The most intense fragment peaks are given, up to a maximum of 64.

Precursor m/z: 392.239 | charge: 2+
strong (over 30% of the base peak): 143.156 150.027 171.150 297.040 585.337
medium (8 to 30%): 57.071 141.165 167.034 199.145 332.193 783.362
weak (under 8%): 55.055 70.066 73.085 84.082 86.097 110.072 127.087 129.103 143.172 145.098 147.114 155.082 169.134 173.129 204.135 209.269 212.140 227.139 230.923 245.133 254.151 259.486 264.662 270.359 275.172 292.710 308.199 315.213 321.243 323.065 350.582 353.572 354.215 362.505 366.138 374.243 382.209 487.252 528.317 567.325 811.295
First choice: VVGPVGAGK
Match confidence: confident
Elemental formula: C35H62N10O10
Calculated mass: 782.4650 Da
Intensity explained: 33%
Observed mass: 782.463 Da
Stretches of unproven order: P4-V5
Identified fragments: 147.114 y1+ +K, 204.135 y2+ +G, 275.172 y3+ +A, 332.193 y4+ +G, 528.317 y6+ +PV, 264.662 y6++, 585.337 y7+ +G, 199.145 b2+ +VV, 129.103 y1-H2O+, 171.150 a2+, 254.151 internal VGP, 382.209 internal PVGAG, 70.066 immonium P, 84.082 immonium K-NH3

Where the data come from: Organism of origin: Homo sapiens. Survey of the MHC class I immunopeptidome of primary high-grade serous ovarian cancer tumors to find tumor-specific antigens, including those from non-exonic and aberrantly expressed sequences. Each tumor was analysed separately, with some tumors injected twice; there are no treatment or control groups. Sample details: material: ovarian tumor tissue; clinical group: high-grade serous ovarian carcinoma; extract: MHC class I immunoprecipitated peptides (W6/32). Measurement was carried out with no protease digestion. The instrument was Q Exactive HF.